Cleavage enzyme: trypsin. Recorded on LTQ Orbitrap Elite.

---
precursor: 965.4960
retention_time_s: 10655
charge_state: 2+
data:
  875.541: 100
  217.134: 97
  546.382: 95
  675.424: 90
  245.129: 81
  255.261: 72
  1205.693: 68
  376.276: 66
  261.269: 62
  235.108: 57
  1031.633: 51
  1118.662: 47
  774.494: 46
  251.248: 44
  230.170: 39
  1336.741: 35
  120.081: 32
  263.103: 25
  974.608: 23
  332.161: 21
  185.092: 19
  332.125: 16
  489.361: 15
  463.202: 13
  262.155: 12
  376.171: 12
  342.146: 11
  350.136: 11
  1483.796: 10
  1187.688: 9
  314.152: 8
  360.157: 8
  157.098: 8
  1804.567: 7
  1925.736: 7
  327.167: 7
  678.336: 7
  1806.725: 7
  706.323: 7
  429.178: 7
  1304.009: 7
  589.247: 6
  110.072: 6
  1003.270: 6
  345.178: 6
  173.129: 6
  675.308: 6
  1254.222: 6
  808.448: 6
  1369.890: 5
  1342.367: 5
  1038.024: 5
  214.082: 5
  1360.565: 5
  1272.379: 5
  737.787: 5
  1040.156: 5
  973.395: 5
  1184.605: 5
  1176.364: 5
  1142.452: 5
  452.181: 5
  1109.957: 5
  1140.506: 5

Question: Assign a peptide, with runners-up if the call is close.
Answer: DFSPFMSSGVTVEGIK(tmt) (99%)

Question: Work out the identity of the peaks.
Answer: [(875.541, "y6"), (217.134, "internal PF-28"), (546.382, "y3"), (675.424, "y4"), (245.129, "internal PF"), (1205.693, "y10"), (376.276, "y1"), (235.108, "a2"), (1031.633, "y8"), (1118.662, "y9"), (774.494, "y5"), (230.170, "tag ion"), (1336.741, "y11"), (120.081, "imm F"), (263.103, "b2"), (974.608, "y7"), (332.161, "internal FSP"), (185.092, "internal SP"), (332.125, "b3-18"), (489.361, "y2"), (463.202, "internal SPFM"), (376.171, "internal PFM"), (350.136, "b3"), (1483.796, "y12"), (1187.688, "y10-18"), (314.152, "internal FSP-18"), (157.098, "internal GV"), (429.178, "b4-18"), (345.178, "internal SGVT")]

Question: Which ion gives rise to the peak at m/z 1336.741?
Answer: Peak m/z 1336.741 -> y11: the last 11 residues (MSSGVTVEGIK), charge 1+.